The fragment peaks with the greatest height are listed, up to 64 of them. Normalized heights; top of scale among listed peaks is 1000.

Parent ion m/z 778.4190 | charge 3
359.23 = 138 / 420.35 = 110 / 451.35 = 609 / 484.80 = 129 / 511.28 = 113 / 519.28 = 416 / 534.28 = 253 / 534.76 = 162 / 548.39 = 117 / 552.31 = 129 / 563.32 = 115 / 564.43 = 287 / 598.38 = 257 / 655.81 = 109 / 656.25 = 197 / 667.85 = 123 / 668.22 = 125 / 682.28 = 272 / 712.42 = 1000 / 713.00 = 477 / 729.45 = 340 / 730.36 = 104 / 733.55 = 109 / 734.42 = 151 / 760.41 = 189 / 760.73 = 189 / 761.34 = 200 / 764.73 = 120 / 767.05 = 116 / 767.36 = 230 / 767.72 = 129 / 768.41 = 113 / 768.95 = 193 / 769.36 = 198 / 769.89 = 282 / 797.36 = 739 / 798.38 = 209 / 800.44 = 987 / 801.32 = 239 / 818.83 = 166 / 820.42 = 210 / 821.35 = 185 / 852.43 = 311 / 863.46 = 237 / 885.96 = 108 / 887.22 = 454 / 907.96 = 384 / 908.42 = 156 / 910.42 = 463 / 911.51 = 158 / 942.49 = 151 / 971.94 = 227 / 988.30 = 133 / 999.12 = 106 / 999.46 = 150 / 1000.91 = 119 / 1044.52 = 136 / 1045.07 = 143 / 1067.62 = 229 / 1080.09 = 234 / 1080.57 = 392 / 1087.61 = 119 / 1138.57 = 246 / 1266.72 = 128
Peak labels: y3+ +LAR (359.23) | y4+ +C[Carbamidomethyl] (519.28) | y5+ +Y (682.28) | y6+ +D (797.36) | y7+ +L (910.42) | y9+ +DL (1138.57) | y11+ +GA (1266.72) | y14++ +PAV (767.36) | b1+ +[TMTpro]-D (420.35) | b4+ +PVL (729.45) | b5+ +A (800.44) | b8+ +PAV (1067.62) | b9++ +G (563.32) | b11++ +AD (655.81) | b12++ +L (712.42) | b13++ +L (768.95) | b15++ +DY (907.96) | b16++ +C[Carbamidomethyl] (988.30) | b17++ +L (1044.52) | b18++ +A (1080.57) | b3-H2O+ or b10++ (598.38) | b4+ M+1 (730.36) | y6+ M+1 (798.38) | b5+ M+1 (801.32) | y7+ M+1 (911.51)
Interpretation: [TMTpro]-DPVLAPAVGADLLDYC[Carbamidomethyl]LAR
Conf.: 99%
PTMs: a TMTpro tag on the N-terminus and carbamidomethylation on C16
Calculated monoisotopic mass: 2332.2422 Da
Error: -3.0 ppm
Share of listed intensity explained: 50%
Cleavages seen: 14 of 18
Protein's organism: Homo sapiens
Residues the ladder does not order: P2-L4, P6-V8

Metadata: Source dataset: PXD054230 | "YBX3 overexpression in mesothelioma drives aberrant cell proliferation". The sample was prepared from Homo sapiens. The sample: material: cultured cells; mixed conditions: mesothelioma patient-derived cell lines 7T, 8T, 13T and healthy primary control cells. Protease for the digest: trypsin. These are CID spectra acquired on Orbitrap Fusion Lumos. Fragment tolerance: 0.5 m/z.